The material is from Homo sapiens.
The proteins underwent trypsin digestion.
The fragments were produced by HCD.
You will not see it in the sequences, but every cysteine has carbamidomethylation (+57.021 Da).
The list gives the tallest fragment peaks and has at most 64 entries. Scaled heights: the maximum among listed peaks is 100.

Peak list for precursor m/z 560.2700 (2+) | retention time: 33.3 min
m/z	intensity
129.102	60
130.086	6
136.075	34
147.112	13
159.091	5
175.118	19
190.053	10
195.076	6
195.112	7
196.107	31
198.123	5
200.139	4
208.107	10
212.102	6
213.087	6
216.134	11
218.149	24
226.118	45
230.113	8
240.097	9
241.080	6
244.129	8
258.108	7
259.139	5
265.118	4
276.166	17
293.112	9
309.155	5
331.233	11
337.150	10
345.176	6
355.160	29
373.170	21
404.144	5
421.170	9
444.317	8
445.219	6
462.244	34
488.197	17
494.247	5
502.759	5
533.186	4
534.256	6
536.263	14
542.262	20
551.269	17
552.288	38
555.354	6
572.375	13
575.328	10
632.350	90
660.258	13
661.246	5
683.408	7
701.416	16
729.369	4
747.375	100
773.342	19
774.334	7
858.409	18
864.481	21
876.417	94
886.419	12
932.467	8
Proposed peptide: KN[Deamidated]EDGLWEK
How sure: about even
Not ruled out: N[Deamidated]KEDGLWEK (about even)
Peak assignments (first sequence): 129.102 -> y1-H2O+, 130.086 -> y1-NH3+, 147.112 -> y1+, 159.091 -> imm. W, 216.134 -> a2+, 226.118 -> b2-H2O+, 244.129 -> b2+, 345.176 -> a3+, 355.160 -> b3-H2O+, 373.170 -> b3+, 488.197 -> b4+, 551.269 -> precursor-H2O++, 575.328 -> y4+, 632.350 -> y5+, 729.369 -> y6-H2O+, 747.375 -> y6+, 858.409 -> y7-H2O+, 876.417 -> y7+